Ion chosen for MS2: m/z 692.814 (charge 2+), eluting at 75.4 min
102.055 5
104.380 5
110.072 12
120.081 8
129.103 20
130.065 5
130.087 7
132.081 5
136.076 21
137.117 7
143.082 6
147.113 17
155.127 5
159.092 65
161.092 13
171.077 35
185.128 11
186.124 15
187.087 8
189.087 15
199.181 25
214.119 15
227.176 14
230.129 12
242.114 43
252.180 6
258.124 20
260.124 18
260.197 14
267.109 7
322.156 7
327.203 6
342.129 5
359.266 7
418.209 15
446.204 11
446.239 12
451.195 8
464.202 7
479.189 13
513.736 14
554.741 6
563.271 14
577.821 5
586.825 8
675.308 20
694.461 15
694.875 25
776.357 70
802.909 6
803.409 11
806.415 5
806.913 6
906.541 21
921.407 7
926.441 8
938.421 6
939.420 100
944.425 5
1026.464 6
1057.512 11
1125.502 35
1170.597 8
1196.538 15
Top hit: TSAWYTNDNFR[Label:13C(6)15N(4)]
Probability correct: 99%
Formula: C55[13C]6H83N13[15N]4O20
Calculated monoisotopic mass: 1383.6083 Da
Matched intensity: 57%
Cleavages seen: 7 of 10
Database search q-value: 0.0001
Source protein: Uncharacterized protein, isoform B (Dmel\CG7737, A0A0B4LET0)
Protein positions: 435-445
Peak annotations: 120.081 is immonium F; 136.076 is immonium Y; 159.092 is immonium W; 161.092 is a2; 171.077 is b2-H2O; 185.128 is y1; 189.087 is b2; 230.129 is internal-AW-CO; 242.114 is b3-H2O; 258.124 is internal-AW; 260.124 is b3; 418.209 is a4; 446.204 is b4; 446.239 is y3; 451.195 is internal-WYT; 554.741 is y8-NH3²⁺; 675.308 is y5; 776.357 is y6; 921.407 is y7-H2O; 939.420 is y7; 1125.502 is y8; 1196.538 is y9

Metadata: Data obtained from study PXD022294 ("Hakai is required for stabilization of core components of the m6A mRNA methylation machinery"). Source species: Drosophila melanogaster. Sample conditions: strain: S2R+; material: cells; silac mix: Hakai knockdown (heavy) vs lacZ control knockdown (light), forward. Digestion enzyme: trypsin. The spectra come from Q Exactive Plus, and fragmentation was by HCD.